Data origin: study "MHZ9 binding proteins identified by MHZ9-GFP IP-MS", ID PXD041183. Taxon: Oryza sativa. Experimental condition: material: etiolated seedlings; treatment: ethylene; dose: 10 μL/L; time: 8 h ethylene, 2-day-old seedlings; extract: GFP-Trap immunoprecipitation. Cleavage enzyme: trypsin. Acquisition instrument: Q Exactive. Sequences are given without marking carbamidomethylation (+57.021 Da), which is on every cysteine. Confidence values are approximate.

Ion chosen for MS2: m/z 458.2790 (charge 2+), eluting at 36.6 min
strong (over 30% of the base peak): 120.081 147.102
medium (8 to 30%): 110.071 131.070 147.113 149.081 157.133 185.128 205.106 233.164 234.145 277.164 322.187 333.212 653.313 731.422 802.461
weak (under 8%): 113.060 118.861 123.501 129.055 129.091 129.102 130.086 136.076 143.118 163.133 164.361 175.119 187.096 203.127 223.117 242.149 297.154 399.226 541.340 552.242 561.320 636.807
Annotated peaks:
m/z 147.113: y1+ +K
m/z 234.145: y2+ +S
m/z 333.212: y3+ +V
m/z 561.320: y5+ +LD
m/z 731.422: y7+ +GI
m/z 802.461: y8+ +A
m/z 185.128: b2+ +IA
m/z 242.149: b3+ +G
m/z 129.102: y1-H2O+
m/z 130.086: y1-NH3+
m/z 157.133: a2+
Proposed peptide: IAGILDVSK
ID confidence: high, 99%
Modified residues: none | Precursor mass error: -0.3 ppm | Precursor neutral mass: 914.543 Da | Termini: one end was not made by the enzyme